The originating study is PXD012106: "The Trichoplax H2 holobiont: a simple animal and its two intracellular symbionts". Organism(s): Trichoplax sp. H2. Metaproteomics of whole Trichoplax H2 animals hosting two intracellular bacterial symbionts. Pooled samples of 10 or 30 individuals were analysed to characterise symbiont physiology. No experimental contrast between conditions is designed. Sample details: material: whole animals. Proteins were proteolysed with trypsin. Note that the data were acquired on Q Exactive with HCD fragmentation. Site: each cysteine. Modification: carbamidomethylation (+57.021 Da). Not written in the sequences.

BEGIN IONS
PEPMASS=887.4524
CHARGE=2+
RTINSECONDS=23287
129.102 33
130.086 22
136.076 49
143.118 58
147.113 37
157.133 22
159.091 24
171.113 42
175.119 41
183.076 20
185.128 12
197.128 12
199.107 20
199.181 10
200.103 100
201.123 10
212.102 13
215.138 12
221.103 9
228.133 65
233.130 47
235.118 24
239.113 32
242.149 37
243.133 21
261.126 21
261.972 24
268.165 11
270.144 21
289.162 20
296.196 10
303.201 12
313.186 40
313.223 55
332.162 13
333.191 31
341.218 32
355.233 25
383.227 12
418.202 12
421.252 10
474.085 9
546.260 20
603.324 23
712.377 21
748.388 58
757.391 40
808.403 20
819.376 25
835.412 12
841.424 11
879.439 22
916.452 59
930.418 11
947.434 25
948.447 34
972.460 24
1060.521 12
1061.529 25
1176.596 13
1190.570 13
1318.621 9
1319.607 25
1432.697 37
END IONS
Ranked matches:
* YPHTVFLPTDGNVWK 0.90
Formula: C85H120N20O22; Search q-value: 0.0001; Protein: Lipoxygenase domain-containing protein (TRIADDRAFT_63720, B3RR87); Observed mass: 1772.890 Da; Order taken from the database: Y1-P2, H3-V5, F6-L7, P8-D10, G11-V13
Labelled peaks: {"y1-H2O": 129.102, "y1-NH3": 130.086, "imm. Y": 136.076, "y1": 147.113, "imm. W": 159.091, "a2": 233.130, "b2": 261.126, "y2": 333.191, "y5": 603.324, "y13-H2O++": 748.388, "y13++": 757.391, "y8": 916.452, "y10": 1176.596}
Likely interfering peptide: VAGILEEIQCLQENR [z=2] - b2 171.113, y1 175.119, b3 228.133, y2 289.162, b4 341.218, y3 418.202, y4 546.260, y6 819.376, y7 947.434, y8 1060.521